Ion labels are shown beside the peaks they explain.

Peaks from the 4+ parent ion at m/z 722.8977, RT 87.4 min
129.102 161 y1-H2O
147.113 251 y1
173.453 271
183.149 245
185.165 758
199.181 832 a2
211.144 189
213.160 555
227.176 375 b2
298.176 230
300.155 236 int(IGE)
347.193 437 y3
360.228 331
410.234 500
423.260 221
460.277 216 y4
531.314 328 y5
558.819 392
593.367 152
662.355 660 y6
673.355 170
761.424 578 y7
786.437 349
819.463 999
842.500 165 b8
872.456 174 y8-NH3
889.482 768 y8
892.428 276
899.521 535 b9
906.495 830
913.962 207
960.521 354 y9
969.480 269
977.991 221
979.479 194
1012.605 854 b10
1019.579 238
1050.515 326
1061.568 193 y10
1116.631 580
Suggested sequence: LISSDKVVGIIGELTSTNTAQVMAIAEK (prob. 90%)
PTMs: none; Mass error: +1.4 ppm; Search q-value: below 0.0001; Protein match: Amino acid ABC transporter, amino acid-binding protein LivJ/LivK-like (SMUL_0639, A0AA86AKH8); Residues: 83-110; Observed mass: 2887.562 Da

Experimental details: Species listed for the study: Sulfurospirillum multivorans and Sulfurospirillum cavolei NBRC 109482. Sample conditions: material: cells; extract: crude extract, short SDS gel cleanup. Protease: trypsin. Tandem mass spectra were obtained on Orbitrap Fusion by means of HCD fragmentation.